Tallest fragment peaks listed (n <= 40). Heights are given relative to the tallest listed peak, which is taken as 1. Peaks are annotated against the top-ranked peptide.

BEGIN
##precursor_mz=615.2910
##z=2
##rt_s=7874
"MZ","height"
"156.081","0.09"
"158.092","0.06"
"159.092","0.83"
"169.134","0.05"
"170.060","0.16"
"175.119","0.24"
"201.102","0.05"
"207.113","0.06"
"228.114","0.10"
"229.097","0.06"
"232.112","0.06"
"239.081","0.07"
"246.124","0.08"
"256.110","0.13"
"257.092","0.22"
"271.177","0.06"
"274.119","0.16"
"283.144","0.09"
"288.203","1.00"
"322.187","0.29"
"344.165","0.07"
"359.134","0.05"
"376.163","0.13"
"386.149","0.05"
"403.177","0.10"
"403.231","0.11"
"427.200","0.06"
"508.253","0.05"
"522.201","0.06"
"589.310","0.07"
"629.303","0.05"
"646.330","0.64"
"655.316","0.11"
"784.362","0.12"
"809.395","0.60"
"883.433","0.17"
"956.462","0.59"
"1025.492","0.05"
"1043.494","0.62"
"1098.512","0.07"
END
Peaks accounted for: y1 = 175.119, y2 = 288.203, y3 = 403.231, y4 = 589.310, y5 = 646.330, y6 = 809.395, y7 = 956.462, y8 = 1043.494, b2 = 274.119, y1-NH3 = 158.092, y2-NH3 = 271.177, y5-NH3 = 629.303, y8-H2O = 1025.492, b2-H2O = 256.110, b3-H2O = 403.177, a2 = 246.124, int(GWD) = 359.134, int(YGWD) = 522.201, Imm-W = 159.092
Assignment: WSFYGWDLR
Reliability: almost certain, 99%
Not ruled out: n/a
Mods: none | Calculated monoisotopic mass: 1228.5665 Da | Error: +0.7 ppm | Explained intensity: 72% | Bonds covered: 8 of 8 | Order taken from the database: none

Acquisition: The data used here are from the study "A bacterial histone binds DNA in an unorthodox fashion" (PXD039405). Experimental condition: organism: Bdellovibrio bacteriovorus; material: cells; extract: whole cell extract; method: Q Exactive, HCD, 120 min gradient. The sample was digested using trypsin. Peptide fragmentation: HCD.